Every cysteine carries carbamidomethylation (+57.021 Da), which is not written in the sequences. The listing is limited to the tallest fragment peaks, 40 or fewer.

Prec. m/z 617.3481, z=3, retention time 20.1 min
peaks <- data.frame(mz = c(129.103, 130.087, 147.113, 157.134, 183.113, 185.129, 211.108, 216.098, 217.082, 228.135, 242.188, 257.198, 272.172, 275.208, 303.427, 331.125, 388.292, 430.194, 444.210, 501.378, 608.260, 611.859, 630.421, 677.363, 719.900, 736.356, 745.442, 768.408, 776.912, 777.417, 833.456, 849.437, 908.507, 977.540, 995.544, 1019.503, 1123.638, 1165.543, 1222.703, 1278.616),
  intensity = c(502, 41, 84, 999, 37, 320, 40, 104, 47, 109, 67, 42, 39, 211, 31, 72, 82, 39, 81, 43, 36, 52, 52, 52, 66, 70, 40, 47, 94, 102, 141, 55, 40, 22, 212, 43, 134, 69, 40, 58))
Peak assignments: {"147.113": "y1 +K", "275.208": "y2 +K", "388.292": "y3 +I", "501.378": "y4 +I", "630.421": "y5 +E", "745.442": "y6 +D", "908.507": "y7 +Y", "995.544": "y8 +S", "1123.638": "y9 +K", "1222.703": "y10 +V", "611.859": "y10^2", "719.900": "y12^2 +TD", "776.912": "y13^2 +N", "833.456": "y14^2 +L", "185.129": "b2 +AI", "129.103": "y1-18", "130.087": "y1-17", "257.198": "y2-18", "977.540": "y8-18", "768.408": "y13-17^2", "157.134": "a2", "216.098": "int. NT", "217.082": "int. TD", "228.135": "int. LN", "242.188": "int. IK", "331.125": "int. NTD", "430.194": "int. NTDV", "444.210": "int. LNTD", "777.417": "y13^2+i"}
Best candidate: AILNTDVKSYDEIIKK 99%
PTMs: none
Elemental formula: C83H140N20O27
Share of listed intensity explained: 88%
Backbone bonds with an ion: 13 of 15
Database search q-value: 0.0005
Order not fixed by the main ion series: A1-I2, T5-D6

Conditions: The proteins were cleaved with trypsin. Note that the data were acquired on Q Exactive HF with HCD fragmentation.